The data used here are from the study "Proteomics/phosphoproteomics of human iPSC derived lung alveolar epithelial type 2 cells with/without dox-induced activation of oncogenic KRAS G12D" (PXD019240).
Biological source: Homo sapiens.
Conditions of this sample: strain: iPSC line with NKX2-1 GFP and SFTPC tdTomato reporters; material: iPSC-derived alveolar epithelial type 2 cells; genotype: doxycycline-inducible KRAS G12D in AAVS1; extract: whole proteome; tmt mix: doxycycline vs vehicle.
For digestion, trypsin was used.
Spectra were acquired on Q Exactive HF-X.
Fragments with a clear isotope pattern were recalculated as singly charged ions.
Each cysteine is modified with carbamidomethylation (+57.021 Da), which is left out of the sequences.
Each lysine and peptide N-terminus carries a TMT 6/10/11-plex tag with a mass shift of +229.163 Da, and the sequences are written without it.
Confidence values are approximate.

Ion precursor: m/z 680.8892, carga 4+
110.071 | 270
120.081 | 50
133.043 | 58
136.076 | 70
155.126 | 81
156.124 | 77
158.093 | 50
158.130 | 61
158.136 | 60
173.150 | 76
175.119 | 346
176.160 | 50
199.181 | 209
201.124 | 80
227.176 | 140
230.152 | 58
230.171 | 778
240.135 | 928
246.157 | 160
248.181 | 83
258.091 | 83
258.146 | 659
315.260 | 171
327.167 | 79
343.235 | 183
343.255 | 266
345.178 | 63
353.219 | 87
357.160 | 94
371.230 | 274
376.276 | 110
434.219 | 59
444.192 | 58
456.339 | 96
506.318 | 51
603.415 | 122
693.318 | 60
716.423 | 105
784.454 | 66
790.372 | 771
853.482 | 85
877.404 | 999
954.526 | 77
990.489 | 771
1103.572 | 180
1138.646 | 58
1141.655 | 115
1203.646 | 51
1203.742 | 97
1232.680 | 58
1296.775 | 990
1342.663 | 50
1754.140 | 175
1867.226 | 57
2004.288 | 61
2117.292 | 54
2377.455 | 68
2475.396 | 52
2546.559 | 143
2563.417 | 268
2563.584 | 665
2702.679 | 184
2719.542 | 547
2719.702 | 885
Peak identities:
- y1 +R, 175.12
- y2 +A, 246.16
- y9, 1342.66
- b1 +I, 343.26
- b2 +I, 456.34
- b15, 2475.40
- y1-NH3, 158.09
- a1, 315.26
- Imm-H, 110.07
- Imm-F, 120.08
- Imm-C(cam), 133.04
- tag ion, 230.17
Putative peptide: IIIHLKSDCKEFSSEAR (fairly confident)
Mods: only the fixed ones; Formula: C112[13C]12H205N28[15N]3O34S; Monoisotopic mass: 2719.5300 Da; Matched intensity: 17%; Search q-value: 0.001; Protein's organism: Homo sapiens